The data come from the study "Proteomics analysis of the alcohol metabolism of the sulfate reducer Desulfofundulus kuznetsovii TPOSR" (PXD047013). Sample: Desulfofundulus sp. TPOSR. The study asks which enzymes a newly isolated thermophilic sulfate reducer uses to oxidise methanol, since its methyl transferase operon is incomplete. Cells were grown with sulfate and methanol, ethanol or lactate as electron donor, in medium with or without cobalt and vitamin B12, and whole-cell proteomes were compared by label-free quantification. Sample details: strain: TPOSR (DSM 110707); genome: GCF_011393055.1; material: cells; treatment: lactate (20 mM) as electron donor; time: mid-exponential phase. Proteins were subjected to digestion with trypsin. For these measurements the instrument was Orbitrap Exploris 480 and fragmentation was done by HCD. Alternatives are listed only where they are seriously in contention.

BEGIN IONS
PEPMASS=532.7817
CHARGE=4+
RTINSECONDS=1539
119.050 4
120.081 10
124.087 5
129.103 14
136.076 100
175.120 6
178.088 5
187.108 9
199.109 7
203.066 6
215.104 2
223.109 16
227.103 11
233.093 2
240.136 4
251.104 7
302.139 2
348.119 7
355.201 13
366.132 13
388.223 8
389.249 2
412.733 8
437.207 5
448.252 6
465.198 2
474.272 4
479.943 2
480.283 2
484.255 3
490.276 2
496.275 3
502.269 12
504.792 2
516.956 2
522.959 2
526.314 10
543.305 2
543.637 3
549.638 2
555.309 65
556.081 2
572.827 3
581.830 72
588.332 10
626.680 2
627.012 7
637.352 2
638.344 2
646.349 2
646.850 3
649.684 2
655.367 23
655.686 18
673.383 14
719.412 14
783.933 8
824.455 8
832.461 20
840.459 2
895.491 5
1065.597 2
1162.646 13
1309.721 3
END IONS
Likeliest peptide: unassigned